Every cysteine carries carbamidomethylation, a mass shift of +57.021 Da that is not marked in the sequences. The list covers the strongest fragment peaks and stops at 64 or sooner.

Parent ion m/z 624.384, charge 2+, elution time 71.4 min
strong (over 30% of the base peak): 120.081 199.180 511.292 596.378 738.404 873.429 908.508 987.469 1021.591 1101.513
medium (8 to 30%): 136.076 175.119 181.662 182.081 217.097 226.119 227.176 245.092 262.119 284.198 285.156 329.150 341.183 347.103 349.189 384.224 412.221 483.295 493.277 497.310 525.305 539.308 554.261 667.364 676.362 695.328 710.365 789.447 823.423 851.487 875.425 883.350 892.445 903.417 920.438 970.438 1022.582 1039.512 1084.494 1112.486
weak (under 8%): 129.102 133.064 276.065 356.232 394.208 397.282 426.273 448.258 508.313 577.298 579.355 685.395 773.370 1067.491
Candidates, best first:
* ILIGLAQAGVHR (99%)
Mods: none | Monoisotopic mass: 1246.7510 Da | Intensity explained: 23% | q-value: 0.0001 | Neutral mass: 1246.753 Da
Fragment annotation:
mz,ion
908.508,y9
199.180,a2
1021.591,y10
738.404,y7
227.176,b2
384.224,internal LAQA
667.364,y6
539.308,y5
175.119,y1
851.487,y8
284.198,internal LIG
397.282,b4

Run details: The biological material was derived from Mycobacterium tuberculosis H37Rv. Enzyme used for proteolysis: trypsin. Which instrument? Orbitrap Eclipse.